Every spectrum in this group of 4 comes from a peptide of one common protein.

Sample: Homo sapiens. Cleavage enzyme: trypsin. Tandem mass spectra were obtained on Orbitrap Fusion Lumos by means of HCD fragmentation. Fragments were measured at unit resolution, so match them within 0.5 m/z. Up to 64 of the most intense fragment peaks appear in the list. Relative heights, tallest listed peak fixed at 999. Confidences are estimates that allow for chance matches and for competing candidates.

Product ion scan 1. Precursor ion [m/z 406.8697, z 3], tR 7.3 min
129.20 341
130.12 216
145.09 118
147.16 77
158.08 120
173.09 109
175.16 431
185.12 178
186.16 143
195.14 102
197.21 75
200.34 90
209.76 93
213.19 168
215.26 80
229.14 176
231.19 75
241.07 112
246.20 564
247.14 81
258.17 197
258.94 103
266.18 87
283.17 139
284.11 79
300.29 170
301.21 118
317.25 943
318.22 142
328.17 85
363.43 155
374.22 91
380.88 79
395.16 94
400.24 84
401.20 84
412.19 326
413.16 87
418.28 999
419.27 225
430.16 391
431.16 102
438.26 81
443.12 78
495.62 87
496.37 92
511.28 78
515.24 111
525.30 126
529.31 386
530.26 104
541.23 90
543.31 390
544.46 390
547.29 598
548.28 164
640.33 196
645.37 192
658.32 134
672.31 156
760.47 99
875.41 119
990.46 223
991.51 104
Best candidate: DGKELEETAAR, secure
Assigned peaks: y4 = 418.28; y3 = 317.25; y5 = 547.29; y2 = 246.20; y1 = 175.16; b4 = 430.16; b5 = 543.31; b4-H2O = 412.19; y4 isotope = 419.27; y2-NH3 = 229.14; y5 isotope = 548.28; b6 = 672.31; b3-H2O = 283.17; b5-H2O = 525.30; y1-NH3 = 158.08; a2 = 145.09; b2 = 173.09; b4 isotope = 431.16; y7^2+ = 395.16; y4^2+ = 209.76; y4-H2O = 400.24

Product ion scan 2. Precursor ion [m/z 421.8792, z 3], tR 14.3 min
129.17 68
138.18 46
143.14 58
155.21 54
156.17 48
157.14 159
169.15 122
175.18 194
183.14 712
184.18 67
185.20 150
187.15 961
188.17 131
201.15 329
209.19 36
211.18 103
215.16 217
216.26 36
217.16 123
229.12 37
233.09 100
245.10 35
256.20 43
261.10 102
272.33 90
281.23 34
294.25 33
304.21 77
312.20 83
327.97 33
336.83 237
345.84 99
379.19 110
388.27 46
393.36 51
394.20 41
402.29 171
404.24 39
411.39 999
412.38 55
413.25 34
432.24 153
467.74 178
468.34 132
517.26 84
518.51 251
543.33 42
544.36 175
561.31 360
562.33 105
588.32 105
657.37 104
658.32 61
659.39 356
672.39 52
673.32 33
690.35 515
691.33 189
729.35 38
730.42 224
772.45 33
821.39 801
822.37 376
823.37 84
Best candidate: EVTIMEEKER, secure
Assigned peaks: y6^2+ = 411.39; y6 = 821.39; y5 = 690.35; y6 isotope = 822.37; y4 = 561.31; a2 = 201.15; y8^2+ = 518.51; y5-H2O^2+ = 336.83; y1 = 175.18; y5 isotope = 691.33; y7^2+ = 467.74; y6-H2O^2+ = 402.29; y1-H2O = 157.14; y3 = 432.24; y9^3+ = 379.19; y4 isotope = 562.33; b2-H2O = 211.18; y5^2+ = 345.84; b3-H2O or y7^3+ = 312.20; y2 = 304.21; y4-H2O = 543.33; b2 = 229.12; y4^2+ = 281.23

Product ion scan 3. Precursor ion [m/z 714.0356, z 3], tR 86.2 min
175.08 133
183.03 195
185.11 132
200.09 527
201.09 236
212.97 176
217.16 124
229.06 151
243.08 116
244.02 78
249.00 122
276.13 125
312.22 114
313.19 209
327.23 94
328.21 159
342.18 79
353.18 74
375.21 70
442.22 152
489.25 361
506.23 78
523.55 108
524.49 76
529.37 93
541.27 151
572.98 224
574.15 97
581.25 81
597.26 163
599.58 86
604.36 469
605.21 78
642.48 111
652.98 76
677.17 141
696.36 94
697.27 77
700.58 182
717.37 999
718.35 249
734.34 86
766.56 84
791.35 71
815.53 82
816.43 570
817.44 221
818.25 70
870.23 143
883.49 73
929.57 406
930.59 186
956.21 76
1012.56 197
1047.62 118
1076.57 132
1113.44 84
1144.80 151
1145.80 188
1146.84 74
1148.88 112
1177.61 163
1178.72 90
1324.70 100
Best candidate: AQIEVTSSFTM(ox)LVIDNVTR, secure
Assigned peaks: y6 = 717.37; y7 or b8 = 816.43; b2 = 200.09; y5 = 604.36; y8 = 929.57; y4 = 489.25; y6 isotope = 718.35; b3 = 313.19; b2-NH3 = 183.03; y8 isotope = 930.59; y10 = 1177.61; b11-H2O^2+ = 597.26; b4 = 442.22; b5 = 541.27; y1 = 175.08; y9 = 1076.57; y2 = 276.13; b6 = 642.48; y11 or b12 = 1324.70; y10 isotope = 1178.72; y5 isotope = 605.21; b16^2+ = 883.49; y14-H2O^2+ = 791.35; y3 = 375.21

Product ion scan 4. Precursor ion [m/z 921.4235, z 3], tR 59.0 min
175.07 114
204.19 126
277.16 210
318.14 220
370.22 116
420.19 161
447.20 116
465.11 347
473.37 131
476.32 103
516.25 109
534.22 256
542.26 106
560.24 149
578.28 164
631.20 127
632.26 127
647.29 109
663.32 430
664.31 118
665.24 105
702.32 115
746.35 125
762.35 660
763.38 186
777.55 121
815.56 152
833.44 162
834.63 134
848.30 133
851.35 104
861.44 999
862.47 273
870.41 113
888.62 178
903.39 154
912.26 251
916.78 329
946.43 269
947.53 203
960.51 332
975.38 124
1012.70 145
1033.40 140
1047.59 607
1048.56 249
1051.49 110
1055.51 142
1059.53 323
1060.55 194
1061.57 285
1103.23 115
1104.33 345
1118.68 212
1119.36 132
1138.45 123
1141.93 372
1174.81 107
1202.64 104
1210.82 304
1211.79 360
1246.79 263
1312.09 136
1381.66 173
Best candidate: STFEISSVQASDEGNYSVVVENSEGK, secure
Assigned peaks: y8 = 861.44; y7 = 762.35; y10 = 1047.59; y6 = 663.32; b4 = 465.11; y9 = 960.51; y8 isotope = 862.47; y5 = 534.22; y10 isotope = 1048.56; b3-H2O = 318.14; y7 isotope = 763.38; y13 or b13 = 1381.66; b5 = 578.28; b8-H2O = 833.44; y4 = 420.19; b5-H2O = 560.24; y2 = 204.19; y6 isotope = 664.31; b4-H2O = 447.20; y5-H2O = 516.25; b6-H2O = 647.29; b8 = 851.35

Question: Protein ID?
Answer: Titin (TTN, Q8WZ42).